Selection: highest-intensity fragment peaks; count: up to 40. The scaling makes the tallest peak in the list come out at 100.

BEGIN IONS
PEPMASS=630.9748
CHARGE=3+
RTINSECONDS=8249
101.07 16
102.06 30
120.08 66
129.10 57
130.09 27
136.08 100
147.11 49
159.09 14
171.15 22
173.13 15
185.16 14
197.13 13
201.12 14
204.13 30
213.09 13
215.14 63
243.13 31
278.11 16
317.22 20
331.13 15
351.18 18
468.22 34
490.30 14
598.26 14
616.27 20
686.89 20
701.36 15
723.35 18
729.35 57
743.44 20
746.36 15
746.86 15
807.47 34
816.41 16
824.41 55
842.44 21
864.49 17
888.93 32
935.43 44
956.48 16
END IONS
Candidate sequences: {"ENRQ(deam)SIINPDWNFEK": "about even, 55%", "EN(deam)RQSIINPDWNFEK": "about even, 45%"}
The site of the modification is ambiguous.
Source protein: Vesicle-fusing ATPase (NSF, P46459) | Position in protein: 203-217 | Species: Homo sapiens | Neutral mass: 1889.903 Da
Peak assignments for the first candidate:
ion	m/z
y1	147.11
y5	723.35
y7	935.43
y7++	468.22
y12++	746.36
y13++	824.41
b5	616.27
b6	729.35
b7	842.44
b8	956.48
y1-H2O	129.10
y1-NH3	130.09
b5-H2O	598.26
a1	102.06
a6	701.36
int(SI-CO)	173.13
int(SI)	201.12
int(PD)	213.09
imm. F	120.08
imm. W	159.09
y12++ M+1	746.86

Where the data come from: The sample was obtained from Homo sapiens. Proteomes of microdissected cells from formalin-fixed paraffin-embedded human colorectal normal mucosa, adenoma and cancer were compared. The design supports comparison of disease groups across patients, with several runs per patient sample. Sample details: material: colorectal tissue, microdissected cells (FFPE); clinical group: cancer. For digestion, trypsin was used. For these spectra the fragmentation method was HCD.